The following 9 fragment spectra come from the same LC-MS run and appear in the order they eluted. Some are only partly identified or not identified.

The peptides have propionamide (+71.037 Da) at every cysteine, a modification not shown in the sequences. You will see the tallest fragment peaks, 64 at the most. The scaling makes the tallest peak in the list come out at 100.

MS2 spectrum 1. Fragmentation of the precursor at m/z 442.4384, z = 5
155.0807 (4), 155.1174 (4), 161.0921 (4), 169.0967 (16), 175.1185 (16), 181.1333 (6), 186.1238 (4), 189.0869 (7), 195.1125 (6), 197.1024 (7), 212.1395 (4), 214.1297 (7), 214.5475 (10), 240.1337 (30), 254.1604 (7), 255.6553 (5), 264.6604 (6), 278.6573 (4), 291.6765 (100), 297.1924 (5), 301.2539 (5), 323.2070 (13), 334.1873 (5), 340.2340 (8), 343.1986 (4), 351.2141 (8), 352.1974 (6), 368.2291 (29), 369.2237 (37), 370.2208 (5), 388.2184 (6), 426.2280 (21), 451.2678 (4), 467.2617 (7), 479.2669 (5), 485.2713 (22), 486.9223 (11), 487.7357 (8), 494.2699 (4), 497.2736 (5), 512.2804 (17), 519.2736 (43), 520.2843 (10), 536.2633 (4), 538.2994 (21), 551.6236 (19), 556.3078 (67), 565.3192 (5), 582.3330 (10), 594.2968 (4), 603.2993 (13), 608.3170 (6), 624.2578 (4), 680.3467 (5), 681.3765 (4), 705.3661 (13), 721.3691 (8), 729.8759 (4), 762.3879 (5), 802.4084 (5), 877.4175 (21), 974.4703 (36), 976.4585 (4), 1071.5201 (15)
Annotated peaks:
175.1185 y1
369.2237 y3
291.6765 y5(2+)
426.2280 y8(2+)
603.2993 y12(2+)
729.8759 y14(2+)
486.9223 y14(3+)
519.2736 y15(3+)
551.6236 y16(3+)
189.0869 b2
485.2713 b5
556.3078 b6
278.6573 b6(2+)
254.1604 y2-H2O
351.2141 y3-H2O
352.1974 y3-NH3
565.3192 y5-NH3
680.3467 y6-NH3
594.2968 y12-H2O(2+)
721.3691 y14-NH3(2+)
467.2617 b5-H2O
538.2994 b6-H2O
161.0921 a2
155.0807 int PG
169.0967 int PA
195.1125 int PP
214.1297 int GR
240.1337 int PAA
297.1924 int KPA
368.2291 int KPAA
608.3170 int PRPGAE
Top hit: STKPAAPPPRPGAEGPDGRPPR, probable, 90%
Calculated mass: 2207.1559 Da

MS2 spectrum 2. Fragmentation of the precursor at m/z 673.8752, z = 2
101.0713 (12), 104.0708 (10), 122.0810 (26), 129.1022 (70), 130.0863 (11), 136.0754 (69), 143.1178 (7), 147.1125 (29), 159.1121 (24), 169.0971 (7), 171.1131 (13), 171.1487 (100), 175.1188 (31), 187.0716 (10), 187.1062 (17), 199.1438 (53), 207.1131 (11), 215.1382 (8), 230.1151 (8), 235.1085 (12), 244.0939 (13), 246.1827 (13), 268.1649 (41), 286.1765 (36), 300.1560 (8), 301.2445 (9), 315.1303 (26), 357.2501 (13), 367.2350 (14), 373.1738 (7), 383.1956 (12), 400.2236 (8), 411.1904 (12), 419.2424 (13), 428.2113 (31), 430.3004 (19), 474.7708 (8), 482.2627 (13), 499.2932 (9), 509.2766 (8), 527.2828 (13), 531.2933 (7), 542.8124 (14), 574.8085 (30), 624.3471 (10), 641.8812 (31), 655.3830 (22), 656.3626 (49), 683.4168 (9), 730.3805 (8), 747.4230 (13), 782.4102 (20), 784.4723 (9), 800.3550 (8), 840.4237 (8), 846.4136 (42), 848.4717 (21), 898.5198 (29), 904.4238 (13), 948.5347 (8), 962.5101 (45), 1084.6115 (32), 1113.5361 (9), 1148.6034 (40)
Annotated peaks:
147.1125 y1
357.2501 y3
747.4230 y6
848.4717 y7
962.5101 y8
531.2933 y9(2+)
1148.6034 y10
574.8085 y10(2+)
624.3471 y11(2+)
199.1438 b2
286.1765 b3
499.2932 b5
129.1022 y1-H2O
130.0863 y1-NH3
683.4168 y6-CH4SO
730.3805 y6-NH3
784.4723 y7-CH4SO
1084.6115 y10-CH4SO
542.8124 y10-CH4SO(2+)
268.1649 b3-H2O
367.2350 b4-H2O
482.2627 b5-NH3
171.1487 a2
641.8812 p-CH4SO(2+)
Top hit: VVSVNTSM[+15.9949]RPLK, secure, 99%
Calculated mass: 1345.7388 Da

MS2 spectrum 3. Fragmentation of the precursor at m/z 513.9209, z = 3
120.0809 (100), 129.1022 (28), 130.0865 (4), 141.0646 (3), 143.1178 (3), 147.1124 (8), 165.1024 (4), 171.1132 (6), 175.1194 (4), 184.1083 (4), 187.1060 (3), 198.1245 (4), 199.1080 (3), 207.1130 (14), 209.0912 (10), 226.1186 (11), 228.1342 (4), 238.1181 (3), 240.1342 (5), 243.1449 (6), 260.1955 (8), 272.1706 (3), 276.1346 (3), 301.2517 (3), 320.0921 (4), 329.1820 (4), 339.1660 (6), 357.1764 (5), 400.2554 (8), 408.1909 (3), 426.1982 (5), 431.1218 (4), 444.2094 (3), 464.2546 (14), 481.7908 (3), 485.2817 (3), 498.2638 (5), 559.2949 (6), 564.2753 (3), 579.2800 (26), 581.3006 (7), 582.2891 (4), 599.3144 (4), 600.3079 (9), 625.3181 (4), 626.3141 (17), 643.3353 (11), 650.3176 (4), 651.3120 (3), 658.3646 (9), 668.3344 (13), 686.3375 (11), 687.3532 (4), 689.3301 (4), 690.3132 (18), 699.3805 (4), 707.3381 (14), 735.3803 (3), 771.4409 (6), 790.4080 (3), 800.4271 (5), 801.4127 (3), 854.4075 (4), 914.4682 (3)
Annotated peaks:
147.1124 y1
260.1955 y2
464.2546 y4
579.2800 y5
707.3381 y6
854.4075 y7
243.1449 b2
498.2638 b5
599.3144 b6
129.1022 y1-H2O
130.0865 y1-NH3
400.2554 y4-CH4SO
643.3353 y6-CH4SO
689.3301 y6-H2O
690.3132 y6-NH3
790.4080 y7-CH4SO
226.1186 b2-NH3
581.3006 b6-H2O
582.2891 b6-NH3
668.3344 b7-H2O
171.1132 int PT-CO
199.1080 int PT
276.1346 int FQ
320.0921 int DGM[+15.9949]
357.1764 int PTGT
444.2094 int PTGTS
120.0809 F immonium
Top hit: NKPTGTSFQDGM[+15.9949]LK, secure, 99%
Calculated mass: 1538.7399 Da

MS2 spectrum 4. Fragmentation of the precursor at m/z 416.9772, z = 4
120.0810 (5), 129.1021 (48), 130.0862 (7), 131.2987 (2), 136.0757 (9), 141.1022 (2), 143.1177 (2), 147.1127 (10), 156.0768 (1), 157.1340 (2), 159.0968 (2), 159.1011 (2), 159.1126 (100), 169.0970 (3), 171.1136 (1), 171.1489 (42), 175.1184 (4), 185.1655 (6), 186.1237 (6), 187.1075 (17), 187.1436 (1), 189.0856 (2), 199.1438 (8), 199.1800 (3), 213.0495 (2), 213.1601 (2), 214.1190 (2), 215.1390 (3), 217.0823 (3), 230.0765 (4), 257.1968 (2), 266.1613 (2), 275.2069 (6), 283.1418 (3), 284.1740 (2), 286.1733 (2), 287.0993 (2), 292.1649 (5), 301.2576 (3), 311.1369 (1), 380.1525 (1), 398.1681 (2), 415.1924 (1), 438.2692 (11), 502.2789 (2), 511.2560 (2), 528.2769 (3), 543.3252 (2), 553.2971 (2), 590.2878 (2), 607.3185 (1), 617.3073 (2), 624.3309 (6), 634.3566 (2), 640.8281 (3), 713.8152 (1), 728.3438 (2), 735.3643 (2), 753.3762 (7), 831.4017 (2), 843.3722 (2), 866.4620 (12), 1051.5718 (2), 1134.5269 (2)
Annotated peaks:
147.1127 y1
275.2069 y2
438.2692 y3
553.2971 y4
624.3309 y5
753.3762 y6
866.4620 y7
1051.5718 y9
640.8281 y11(2+)
187.1075 b2
286.1733 b3
129.1021 y1-H2O
130.0862 y1-NH3
257.1968 y2-H2O
735.3643 y6-H2O
169.0970 b2-H2O
159.1126 a2
171.1489 int VV-CO
186.1237 int GK
199.1438 int VV
214.1190 int VN
230.0765 int ND
287.0993 int NDG
292.1649 int YK
415.1924 int NDGK
136.0757 Y immonium
Top hit: SVVVNDGKLEADYKK, secure, 99%
Calculated mass: 1663.8781 Da

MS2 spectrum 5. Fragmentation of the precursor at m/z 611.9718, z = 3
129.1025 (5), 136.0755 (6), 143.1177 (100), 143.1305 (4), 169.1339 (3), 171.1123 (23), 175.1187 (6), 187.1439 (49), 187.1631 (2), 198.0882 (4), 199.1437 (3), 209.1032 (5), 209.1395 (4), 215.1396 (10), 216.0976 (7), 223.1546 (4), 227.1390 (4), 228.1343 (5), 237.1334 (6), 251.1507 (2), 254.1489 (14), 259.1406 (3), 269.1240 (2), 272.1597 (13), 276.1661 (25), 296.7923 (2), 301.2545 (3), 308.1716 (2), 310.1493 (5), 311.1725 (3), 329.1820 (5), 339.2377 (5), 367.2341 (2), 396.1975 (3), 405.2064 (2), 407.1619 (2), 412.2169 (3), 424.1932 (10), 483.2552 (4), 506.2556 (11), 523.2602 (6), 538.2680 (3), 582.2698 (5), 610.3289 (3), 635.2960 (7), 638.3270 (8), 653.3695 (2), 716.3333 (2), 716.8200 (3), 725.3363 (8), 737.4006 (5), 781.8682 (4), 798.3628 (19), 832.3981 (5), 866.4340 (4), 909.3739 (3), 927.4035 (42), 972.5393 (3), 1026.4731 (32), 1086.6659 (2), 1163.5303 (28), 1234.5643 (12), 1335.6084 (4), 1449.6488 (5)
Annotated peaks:
175.1187 y1
276.1661 y2
405.2064 y3
506.2556 y4
635.2960 y5
798.3628 y6
927.4035 y7
1026.4731 y8
1163.5303 y9
582.2698 y9(2+)
1234.5643 y10
1335.6084 y11
1449.6488 y12
725.3363 y12(2+)
781.8682 y13(2+)
832.3981 y14(2+)
171.1123 b2
272.1597 b3
259.1406 y2-NH3
716.3333 y12-H2O(2+)
716.8200 y12-NH3(2+)
254.1489 b3-H2O
367.2341 b4-H2O
143.1177 a2
187.1439 int IT-CO
198.0882 int NT-H2O
209.1032 int AH
209.1395 int HV-CO
215.1396 int IT
216.0976 int NT
228.1343 int IN
237.1334 int HV
308.1716 int AHV
310.1493 int TAH
311.1725 int TIN-H2O
329.1820 int TIN
424.1932 int NTAH
136.0755 Y immonium
Top hit: GITINTAHVEYETETR, secure, 99%
Calculated mass: 1832.8905 Da

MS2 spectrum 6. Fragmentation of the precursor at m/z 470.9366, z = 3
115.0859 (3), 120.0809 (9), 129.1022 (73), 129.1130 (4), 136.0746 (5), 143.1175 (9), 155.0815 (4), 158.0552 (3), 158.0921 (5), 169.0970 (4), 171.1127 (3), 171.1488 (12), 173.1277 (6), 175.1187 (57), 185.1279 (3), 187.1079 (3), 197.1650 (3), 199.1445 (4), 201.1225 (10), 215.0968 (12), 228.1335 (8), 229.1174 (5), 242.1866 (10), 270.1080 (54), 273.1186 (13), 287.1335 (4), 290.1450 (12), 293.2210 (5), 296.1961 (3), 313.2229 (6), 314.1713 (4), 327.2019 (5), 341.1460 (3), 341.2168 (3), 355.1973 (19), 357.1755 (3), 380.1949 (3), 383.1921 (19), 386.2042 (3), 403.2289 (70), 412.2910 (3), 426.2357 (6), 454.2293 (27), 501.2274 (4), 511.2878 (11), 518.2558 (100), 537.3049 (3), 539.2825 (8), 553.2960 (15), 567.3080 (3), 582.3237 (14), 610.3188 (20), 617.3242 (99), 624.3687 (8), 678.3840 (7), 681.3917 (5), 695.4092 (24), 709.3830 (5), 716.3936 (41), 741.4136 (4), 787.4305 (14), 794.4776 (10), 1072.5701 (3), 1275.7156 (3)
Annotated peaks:
175.1187 y1
290.1450 y2
403.2289 y3
518.2558 y4
617.3242 y5
716.3936 y6
787.4305 y7
1072.5701 y10
242.1866 b2
511.2878 b5
624.3687 b6
695.4092 b7
794.4776 b8
158.0921 y1-NH3
273.1186 y2-NH3
386.2042 y3-NH3
501.2274 y4-NH3
678.3840 b7-NH3
143.1175 int AV-CO
155.0815 int PG
171.1127 int AV
171.1488 int VV-CO
185.1279 int IA
199.1445 int VV
201.1225 int DI-CO
229.1174 int DI
270.1080 int PGD
314.1713 int VVD
357.1755 int GDIA
383.1921 int PGDI
454.2293 int PGDIA
553.2960 int PGDIAV
129.1130 R immonium
Top hit: IKPGDIAVVDIDR, secure, 98%
Calculated mass: 1409.7878 Da

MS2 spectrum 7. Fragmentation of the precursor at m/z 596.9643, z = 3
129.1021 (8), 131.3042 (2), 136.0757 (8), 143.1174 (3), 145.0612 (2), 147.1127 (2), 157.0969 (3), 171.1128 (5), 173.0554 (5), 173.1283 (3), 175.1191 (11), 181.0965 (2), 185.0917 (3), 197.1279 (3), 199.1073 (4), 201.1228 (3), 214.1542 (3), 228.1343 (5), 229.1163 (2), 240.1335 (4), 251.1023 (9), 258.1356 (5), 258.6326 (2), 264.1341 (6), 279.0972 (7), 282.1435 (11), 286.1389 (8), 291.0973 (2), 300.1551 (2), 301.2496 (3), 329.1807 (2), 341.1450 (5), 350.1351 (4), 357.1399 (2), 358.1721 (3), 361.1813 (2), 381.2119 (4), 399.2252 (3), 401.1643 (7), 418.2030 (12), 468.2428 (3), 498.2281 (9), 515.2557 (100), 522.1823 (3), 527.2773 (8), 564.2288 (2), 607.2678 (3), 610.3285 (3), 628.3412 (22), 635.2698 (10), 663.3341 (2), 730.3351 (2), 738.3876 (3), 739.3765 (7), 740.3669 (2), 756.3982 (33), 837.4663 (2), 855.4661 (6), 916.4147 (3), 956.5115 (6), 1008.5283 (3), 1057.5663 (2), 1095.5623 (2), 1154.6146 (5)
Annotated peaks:
175.1191 y1
361.1813 y3
181.0965 y3(2+)
418.2030 y4
515.2557 y5
258.1356 y5(2+)
628.3412 y6
756.3982 y7
855.4661 y8
956.5115 y9
1057.5663 y10
1154.6146 y11
173.0554 b2
286.1389 b3
401.1643 b4
564.2288 b5
635.2698 b6
498.2281 y5-NH3
610.3285 y6-H2O
738.3876 y7-H2O
739.3765 y7-NH3
837.4663 y8-H2O
916.4147 b9-H2O
145.0612 a2
607.2678 a6
143.1174 int GI-CO
171.1128 int GI
173.1283 int TV-CO
199.1073 int PT
201.1228 int TV
228.1343 int VQ
229.1163 int ID
251.1023 int DY-CO
279.0972 int DY
282.1435 int PTT-H2O
300.1551 int PTT
329.1807 int TVQ
341.1450 int PGGE
350.1351 int DYA
399.2252 int PTTV
527.2773 int PTTVQ
136.0757 Y immonium
Top hit: DGIDYAPTTVQLPGGER, secure, 99%
Calculated mass: 1787.8690 Da

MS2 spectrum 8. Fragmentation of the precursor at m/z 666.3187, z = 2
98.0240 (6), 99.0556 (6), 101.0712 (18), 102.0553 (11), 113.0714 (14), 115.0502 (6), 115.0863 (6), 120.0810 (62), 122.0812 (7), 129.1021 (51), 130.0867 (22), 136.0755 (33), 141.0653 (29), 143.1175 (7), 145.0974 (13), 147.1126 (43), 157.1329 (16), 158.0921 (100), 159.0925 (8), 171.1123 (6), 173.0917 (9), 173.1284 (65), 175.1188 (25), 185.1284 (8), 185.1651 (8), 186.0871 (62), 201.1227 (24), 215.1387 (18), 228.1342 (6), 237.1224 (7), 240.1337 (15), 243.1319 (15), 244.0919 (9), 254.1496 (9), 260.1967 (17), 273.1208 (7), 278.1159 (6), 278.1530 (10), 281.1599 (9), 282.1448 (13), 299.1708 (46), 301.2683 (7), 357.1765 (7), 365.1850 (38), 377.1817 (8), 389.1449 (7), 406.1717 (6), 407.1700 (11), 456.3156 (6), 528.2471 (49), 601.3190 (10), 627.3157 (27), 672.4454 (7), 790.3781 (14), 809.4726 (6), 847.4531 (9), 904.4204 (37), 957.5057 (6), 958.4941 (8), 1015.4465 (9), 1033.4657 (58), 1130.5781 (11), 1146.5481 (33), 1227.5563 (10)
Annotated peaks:
147.1126 y1
278.1530 y2
365.1850 y3
528.2471 y4
627.3157 y5
790.3781 y6
904.4204 y7
1033.4657 y8
1146.5481 y9
186.0871 b2
299.1708 b3
129.1021 y1-H2O
130.0867 y1-NH3
1015.4465 y8-H2O
281.1599 b3-H2O
282.1448 b3-NH3
158.0921 a2
157.1329 int AL-CO
185.1284 int AL
215.1387 int LE-CO
243.1319 int LE
244.0919 int EN
357.1765 int LEN
377.1817 int NYV
102.0553 E immonium
136.0755 Y immonium
Top hit: NALENYVYSMK, secure, 99%
Calculated mass: 1330.6227 Da

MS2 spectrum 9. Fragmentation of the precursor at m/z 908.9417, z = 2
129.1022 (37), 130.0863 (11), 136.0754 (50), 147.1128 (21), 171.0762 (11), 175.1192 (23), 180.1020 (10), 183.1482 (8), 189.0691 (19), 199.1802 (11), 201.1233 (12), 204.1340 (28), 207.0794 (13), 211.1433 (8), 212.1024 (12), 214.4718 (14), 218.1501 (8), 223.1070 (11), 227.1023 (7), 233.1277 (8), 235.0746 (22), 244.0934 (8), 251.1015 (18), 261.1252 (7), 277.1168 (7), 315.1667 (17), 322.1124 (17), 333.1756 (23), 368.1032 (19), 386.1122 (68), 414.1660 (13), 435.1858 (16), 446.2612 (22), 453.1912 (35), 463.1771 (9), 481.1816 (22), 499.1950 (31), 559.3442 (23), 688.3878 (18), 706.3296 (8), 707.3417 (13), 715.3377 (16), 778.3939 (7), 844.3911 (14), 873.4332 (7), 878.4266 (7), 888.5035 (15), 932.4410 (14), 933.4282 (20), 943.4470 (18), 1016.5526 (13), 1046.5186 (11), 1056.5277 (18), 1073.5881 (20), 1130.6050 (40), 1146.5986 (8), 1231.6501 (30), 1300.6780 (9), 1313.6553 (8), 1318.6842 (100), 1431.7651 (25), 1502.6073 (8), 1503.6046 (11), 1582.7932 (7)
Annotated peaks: nothing assigned
Top hit: none found

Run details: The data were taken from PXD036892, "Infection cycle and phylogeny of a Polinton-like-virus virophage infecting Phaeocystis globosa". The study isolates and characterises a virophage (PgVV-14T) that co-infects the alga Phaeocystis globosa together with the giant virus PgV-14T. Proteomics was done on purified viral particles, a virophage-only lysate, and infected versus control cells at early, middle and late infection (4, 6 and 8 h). The sample: method: Q Exactive HF. The protease here was trypsin. How were the ions fragmented? By HCD.